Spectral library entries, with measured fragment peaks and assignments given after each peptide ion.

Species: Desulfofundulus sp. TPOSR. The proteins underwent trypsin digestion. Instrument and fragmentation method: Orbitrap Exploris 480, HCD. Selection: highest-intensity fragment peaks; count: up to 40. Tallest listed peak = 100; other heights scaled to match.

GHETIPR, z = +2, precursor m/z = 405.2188
100.08 Th, 11
101.07 Th, 6
110.06 Th, 6
110.07 Th, 29 "immonium H"
120.08 Th, 7
122.07 Th, 8
124.09 Th, 7
127.09 Th, 6
129.10 Th, 21
145.10 Th, 19
147.11 Th, 7
150.07 Th, 6
155.08 Th, 11
167.09 Th, 31 "a2"
173.09 Th, 19
175.12 Th, 28 "y1"
178.06 Th, 21
195.09 Th, 70 "b2"
255.15 Th, 18 "y2-NH3"
272.17 Th, 13 "y2"
303.18 Th, 6
306.16 Th, 6
324.13 Th, 12 "b3"
376.71 Th, 25 "y6++"
387.19 Th, 14
387.70 Th, 39
396.22 Th, 11
436.21 Th, 7
462.26 Th, 13
466.28 Th, 6
486.31 Th, 52 "y4"
520.25 Th, 7 "b5-H2O"
529.29 Th, 9
565.25 Th, 16
597.33 Th, 11 "y5-H2O"
615.35 Th, 100 "y5"
615.47 Th, 7
635.28 Th, 13
636.28 Th, 40
737.34 Th, 7
Assignment confidence: near certain, 98%

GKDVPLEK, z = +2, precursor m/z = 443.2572
102.06 Th, 5 "immonium E"
129.10 Th, 100 "y1-H2O"
130.09 Th, 9 "y1-NH3"
139.09 Th, 3
141.10 Th, 4
147.08 Th, 3
147.11 Th, 19 "y1"
169.10 Th, 8 "b2-NH3"
175.12 Th, 3
183.15 Th, 3 "internal PL-CO"
186.12 Th, 20 "b2"
211.15 Th, 5 "internal PL"
216.10 Th, 3
226.12 Th, 3
258.15 Th, 9 "y2-H2O"
276.16 Th, 10 "y2"
283.14 Th, 5 "b3-H2O"
300.18 Th, 3
301.15 Th, 10 "b3"
312.16 Th, 3
340.19 Th, 13 "internal PLE"
358.20 Th, 3
372.23 Th, 4 "a4"
389.24 Th, 4 "y3"
400.22 Th, 11 "b4"
406.24 Th, 3 "y7-NH3++"
414.75 Th, 7 "y7++"
425.24 Th, 3 "internal DVPL"
434.75 Th, 4 "precursor-NH3++"
468.28 Th, 4 "y4-H2O"
486.29 Th, 59 "y4"
567.36 Th, 3 "y5-H2O"
582.37 Th, 3 "a6"
585.37 Th, 16 "y5"
599.36 Th, 6
610.36 Th, 4 "b6"
640.32 Th, 5
700.39 Th, 55 "y6"
711.41 Th, 4 "a7"
739.40 Th, 3 "b7"
Assignment confidence: near certain, 99%

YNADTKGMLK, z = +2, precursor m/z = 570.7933
110.07 Th, 5
129.10 Th, 33 "y1-H2O"
130.09 Th, 9 "y1-NH3"
136.08 Th, 100 "immonium Y"
147.11 Th, 18 "y1"
158.09 Th, 5
175.12 Th, 18
233.09 Th, 17
251.10 Th, 9
260.20 Th, 7 "y2"
261.09 Th, 13 "b2-NH3"
278.12 Th, 29 "b2"
349.15 Th, 5 "b3"
432.24 Th, 8 "y8++"
448.26 Th, 14 "y4"
480.74 Th, 8 "y9-NH3++"
489.26 Th, 21 "y9++"
489.76 Th, 8
524.24 Th, 7
525.25 Th, 6
542.34 Th, 5
552.76 Th, 5
553.27 Th, 6
561.27 Th, 10
562.28 Th, 15 "precursor-NH3++"
615.30 Th, 6
665.34 Th, 5
677.41 Th, 15 "y6"
717.35 Th, 7
741.34 Th, 5
792.43 Th, 22 "y7"
863.47 Th, 44 "y8"
864.49 Th, 15
881.37 Th, 4
960.47 Th, 7 "y9-NH3"
965.45 Th, 14
966.44 Th, 8
977.52 Th, 25 "y9"
978.50 Th, 8
988.47 Th, 14
Assignment confidence: near certain, 99%